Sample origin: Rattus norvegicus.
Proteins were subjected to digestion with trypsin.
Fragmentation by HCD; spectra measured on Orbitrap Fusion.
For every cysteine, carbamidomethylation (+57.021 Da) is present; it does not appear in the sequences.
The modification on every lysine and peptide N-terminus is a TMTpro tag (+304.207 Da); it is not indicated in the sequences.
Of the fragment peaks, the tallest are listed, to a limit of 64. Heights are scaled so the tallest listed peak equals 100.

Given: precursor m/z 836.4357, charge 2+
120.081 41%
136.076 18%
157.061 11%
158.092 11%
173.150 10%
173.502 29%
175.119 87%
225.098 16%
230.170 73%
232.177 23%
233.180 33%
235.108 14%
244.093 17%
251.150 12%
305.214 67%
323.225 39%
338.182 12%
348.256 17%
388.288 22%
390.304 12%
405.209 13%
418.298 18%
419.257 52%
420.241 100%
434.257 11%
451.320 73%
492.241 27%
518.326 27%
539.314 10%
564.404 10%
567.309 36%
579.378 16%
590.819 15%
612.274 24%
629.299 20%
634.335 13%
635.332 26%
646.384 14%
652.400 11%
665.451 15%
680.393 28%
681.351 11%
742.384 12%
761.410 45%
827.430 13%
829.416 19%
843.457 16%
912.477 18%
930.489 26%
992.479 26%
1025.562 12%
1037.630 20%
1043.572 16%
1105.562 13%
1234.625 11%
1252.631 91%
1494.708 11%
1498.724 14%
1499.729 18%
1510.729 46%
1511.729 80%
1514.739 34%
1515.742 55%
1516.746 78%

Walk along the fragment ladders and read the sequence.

With m/z 836.4357 and charge 2+, the precursor has a neutral mass of 1670.857 Da.

The y series is read from the C-terminus and starts from water plus a proton (19.018):
y1 175.119: +156.101 = R
y3 405.209: +230.090 = tentatively E + T, or M + V, order unknown
y4 492.241: +87.032 = S
y5 629.299: +137.058 = H
y6 742.384: +113.085 = L/I
y7 829.416: +87.032 = S
y8 992.479: +163.063 = Y
y9 1105.562: +113.083 = L/I
y10 1252.631: +147.069 = F
Remainder from the last y ion to MH+: 419.23 = D with the terminal +304.21

Beginning at a proton (1.007), read the b ions from the N-terminus:
b1 420.241: +419.234 = D with the terminal +304.21
b2 567.309: +147.068 = F
b3 680.393: +113.084 = L/I
b4 843.457: +163.064 = Y
b5 930.489: +87.032 = S
b6 1043.572: +113.083 = L/I

From these steps alone: DFLYSLHS{230.090}R. Leu and Ile weigh the same, so both are written L.

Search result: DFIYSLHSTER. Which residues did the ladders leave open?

TE accounts for the 230.090 gap (calc. 230.090).
Its calculated mass is 1670.859 Da, and the precursor gives 1670.857.

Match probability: 99%
Annotation:
175.119	y1
405.209	y3
492.241	y4
629.299	y5
742.384	y6
829.416	y7
992.479	y8
1105.562	y9
1252.631	y10
420.241	b1
567.309	b2
680.393	b3
843.457	b4
930.489	b5
1043.572	b6
590.819	b7²⁺
634.335	b8²⁺
158.092	y1-NH3
612.274	y5-NH3
1234.625	y10-H2O
912.477	b5-H2O
1025.562	b6-H2O
539.314	a2
652.400	a3
827.430	prec-H2O²⁺
225.098	int(HS)
251.150	int(LH)
338.182	int(SLH)
120.081	immonium F
136.076	immonium Y
305.214	whole tag